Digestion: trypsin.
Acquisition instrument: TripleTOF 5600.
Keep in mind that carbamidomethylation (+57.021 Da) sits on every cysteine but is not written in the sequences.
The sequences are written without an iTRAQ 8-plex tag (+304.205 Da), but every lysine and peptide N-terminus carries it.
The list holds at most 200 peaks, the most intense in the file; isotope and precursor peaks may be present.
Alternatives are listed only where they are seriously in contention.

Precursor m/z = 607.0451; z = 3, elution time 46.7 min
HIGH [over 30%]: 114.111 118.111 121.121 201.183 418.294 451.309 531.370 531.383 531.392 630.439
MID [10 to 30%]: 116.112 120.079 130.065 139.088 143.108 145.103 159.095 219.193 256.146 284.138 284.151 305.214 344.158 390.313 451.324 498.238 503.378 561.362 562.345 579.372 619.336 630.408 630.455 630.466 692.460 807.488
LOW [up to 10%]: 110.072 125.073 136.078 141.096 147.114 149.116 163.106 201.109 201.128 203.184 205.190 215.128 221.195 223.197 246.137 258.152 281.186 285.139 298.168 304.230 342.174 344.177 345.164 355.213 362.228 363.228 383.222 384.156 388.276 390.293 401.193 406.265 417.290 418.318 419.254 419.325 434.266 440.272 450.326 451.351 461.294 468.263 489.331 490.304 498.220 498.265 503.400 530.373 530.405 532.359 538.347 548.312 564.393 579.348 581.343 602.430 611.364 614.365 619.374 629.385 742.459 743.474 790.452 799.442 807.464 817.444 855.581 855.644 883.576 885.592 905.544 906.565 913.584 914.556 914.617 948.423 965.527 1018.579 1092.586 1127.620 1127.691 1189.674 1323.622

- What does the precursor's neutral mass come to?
  It is 1818.113 Da, since (m/z − 1.00728) × 3 gives that value.

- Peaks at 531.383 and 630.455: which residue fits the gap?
  It works out to 99.072, which fits valine (V) (residue mass 99.068).

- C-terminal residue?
  Lysine (K)

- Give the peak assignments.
  418.294,b1
114.111,reporter
121.121,reporter
118.111,reporter
531.383,b2
116.112,reporter
451.324,y1
630.455,b3
305.214,cleaved tag
562.345,y2-NH3
159.095,Imm-W
498.238,internal PWVD
807.488,y4
692.460,y3
503.378,a2
579.372,y2
906.565,y5
1127.691,b7
885.592,a5
913.584,b5
790.452,y4-NH3
1189.674,y7

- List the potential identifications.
  LIVPWVDIQK (0.99)

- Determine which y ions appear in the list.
  y1, y2, y3, y4, y5 and y7.